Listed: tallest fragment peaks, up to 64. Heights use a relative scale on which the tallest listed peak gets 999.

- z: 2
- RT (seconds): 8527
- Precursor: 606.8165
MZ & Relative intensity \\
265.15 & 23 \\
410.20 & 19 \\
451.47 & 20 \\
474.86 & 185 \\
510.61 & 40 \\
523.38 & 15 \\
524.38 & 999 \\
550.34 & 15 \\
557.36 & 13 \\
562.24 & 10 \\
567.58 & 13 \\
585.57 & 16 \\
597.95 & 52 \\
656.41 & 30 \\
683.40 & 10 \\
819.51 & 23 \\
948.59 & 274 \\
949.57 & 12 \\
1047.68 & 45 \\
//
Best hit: [TMTpro]-FGFYEVF [0.99]
Mods: a TMTpro tag on the N-terminus | Calculated mass: 1211.6188 Da | Bonds covered: 4 of 6 | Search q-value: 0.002 | Protein match: Solute carrier family 25 member 3 (Slc25a3, Q8VEM8) | Protein positions: 133-139 | Taxon: Mus musculus | Specificity: one end was not made by the enzyme
Interpreted peaks: 265.15 is y2, 656.41 is b3, 819.51 is b4, 948.59 is b5, 474.86 is b5^2, 1047.68 is b6, 597.95 is prec-H2O^2, 949.57 is b5 13C

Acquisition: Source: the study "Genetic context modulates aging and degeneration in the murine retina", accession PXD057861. The sample was taken from Mus musculus. Sample details: material: retina; mixed conditions: nine mouse strains at 4, 12 and 18 months, both sexes, plus pooled carrier channel. Enzyme: trypsin. These are CID spectra acquired on Orbitrap Eclipse. Low-resolution MS/MS; allow 0.5 m/z on fragment masses.